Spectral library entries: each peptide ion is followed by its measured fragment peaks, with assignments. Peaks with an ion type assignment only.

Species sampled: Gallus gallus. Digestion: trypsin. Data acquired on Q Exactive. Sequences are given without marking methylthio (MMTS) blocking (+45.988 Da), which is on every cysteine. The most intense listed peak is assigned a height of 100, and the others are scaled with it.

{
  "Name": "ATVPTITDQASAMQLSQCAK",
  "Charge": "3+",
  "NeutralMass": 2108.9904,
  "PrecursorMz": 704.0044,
  "mzs": [582.239, 695.322, 254.149, 823.379, 104.054, 201.121, 954.419, 147.111, 199.108, 1112.485, 155.084, 806.355, 528.268, 130.087, 1025.458, 1183.526, 495.205, 216.099, 656.326],
  "intensities": [100, 97, 88, 72, 63, 63, 62, 55, 53, 50, 48, 42, 34, 31, 29, 24, 24, 23, 22],
  "label": ["y5", "y6", "b3-H2O", "y7", "imm(M)", "y2-NH3", "y8", "y1", "internal PT", "y10", "b2-H2O", "y7-NH3", "internal PTITD", "y1-NH3", "y9", "y11", "y4", "internal SQ", "internal PTITDQ"]
}
How sure: confident